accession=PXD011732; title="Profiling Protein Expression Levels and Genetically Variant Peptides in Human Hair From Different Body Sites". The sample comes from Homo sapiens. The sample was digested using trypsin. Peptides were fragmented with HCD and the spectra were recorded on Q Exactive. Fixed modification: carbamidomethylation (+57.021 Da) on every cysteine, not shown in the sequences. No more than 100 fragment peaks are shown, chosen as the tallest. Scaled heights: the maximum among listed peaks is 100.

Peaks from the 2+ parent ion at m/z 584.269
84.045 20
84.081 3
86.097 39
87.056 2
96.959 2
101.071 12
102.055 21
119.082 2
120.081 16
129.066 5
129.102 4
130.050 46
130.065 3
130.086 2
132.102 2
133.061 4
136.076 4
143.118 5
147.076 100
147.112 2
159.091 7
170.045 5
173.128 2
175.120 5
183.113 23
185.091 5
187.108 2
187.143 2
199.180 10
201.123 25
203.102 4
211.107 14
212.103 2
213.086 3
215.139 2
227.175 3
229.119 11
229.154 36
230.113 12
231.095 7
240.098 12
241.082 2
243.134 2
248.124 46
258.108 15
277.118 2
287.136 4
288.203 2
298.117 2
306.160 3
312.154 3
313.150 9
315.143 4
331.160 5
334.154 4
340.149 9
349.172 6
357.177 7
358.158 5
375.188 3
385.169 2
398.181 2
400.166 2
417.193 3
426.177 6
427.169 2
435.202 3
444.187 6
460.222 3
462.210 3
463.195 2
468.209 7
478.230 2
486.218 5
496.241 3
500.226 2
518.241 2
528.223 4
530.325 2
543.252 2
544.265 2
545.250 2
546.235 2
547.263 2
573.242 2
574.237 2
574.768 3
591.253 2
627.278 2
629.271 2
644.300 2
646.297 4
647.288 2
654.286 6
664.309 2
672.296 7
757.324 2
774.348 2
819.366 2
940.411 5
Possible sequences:
1) EVEQWFTTQ: 0.99
Chemical formula: C53H74N12O18
Matched intensity: 66%
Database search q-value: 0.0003
Source protein: Keratin, type I cuticular Ha1 (KRT31, Q15323)
Protein positions: 242-250
Neutral mass: 1166.523 Da
Stretches of unproven order: E1-V2
Labelled peaks:
immonium E-H2O 84.045
immonium Q 101.071
a1 102.055
immonium F 120.081
y1-H2O 129.066
y1-NH3 130.050
y1 147.076
immonium W 159.091
int(TT-H2O) 185.091
a2 201.123
int(TT) 203.102
b2-H2O 211.107
b2 229.119
y2-H2O 230.113
y2-NH3 231.095
int(EQ-H2O) 240.098
y2 248.124
int(EQ) 258.108
int(WF-CO) 306.160
int(QW) 315.143
y3-H2O 331.160
int(WF) 334.154
b3-H2O 340.149
y3 349.172
int(VEQ) 357.177
b3 358.158
int(WFT-H2O) 417.193
int(EQW-H2O) 426.177
int(WFT) 435.202
int(EQW) 444.187
int(QWF) 462.210
b4-H2O 468.209
y4-H2O 478.230
b4 486.218
y4 496.241
int(VEQW) 543.252
int(EQWF) 591.253
a5 644.300
b5-H2O 654.286
y5-H2O 664.309
b5 672.296
b6 819.366